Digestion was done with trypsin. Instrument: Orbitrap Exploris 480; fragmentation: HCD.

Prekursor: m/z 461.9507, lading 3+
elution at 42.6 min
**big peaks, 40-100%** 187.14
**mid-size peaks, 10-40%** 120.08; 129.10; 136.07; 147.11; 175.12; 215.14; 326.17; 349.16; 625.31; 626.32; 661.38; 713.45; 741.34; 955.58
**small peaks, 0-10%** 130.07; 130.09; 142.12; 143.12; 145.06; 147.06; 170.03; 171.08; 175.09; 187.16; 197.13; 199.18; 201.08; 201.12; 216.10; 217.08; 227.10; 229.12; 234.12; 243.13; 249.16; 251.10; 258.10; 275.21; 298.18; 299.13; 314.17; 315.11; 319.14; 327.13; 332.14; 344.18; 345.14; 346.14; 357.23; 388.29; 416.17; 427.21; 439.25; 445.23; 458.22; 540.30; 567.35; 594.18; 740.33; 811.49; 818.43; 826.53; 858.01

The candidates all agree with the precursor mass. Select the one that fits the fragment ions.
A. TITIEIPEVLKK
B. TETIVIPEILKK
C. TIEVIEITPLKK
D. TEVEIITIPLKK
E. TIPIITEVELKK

A
How many b and y ions does each candidate match? 8 for A, 4 for B, 5 for C, 3 for D and 4 for E.

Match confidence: 99%
Interpreted peaks: 147.11 -> y1; 275.21 -> y2; 388.29 -> y3; 713.45 -> y6; 357.23 -> y6^2; 826.53 -> y7; 955.58 -> y8; 215.14 -> b2; 129.10 -> y1-H2O; 130.09 -> y1-NH3; 197.13 -> b2-H2O; 298.18 -> b3-H2O; 540.30 -> b5-H2O; 187.14 -> a2; 326.17 -> int. PEV; 344.18 -> int. TIE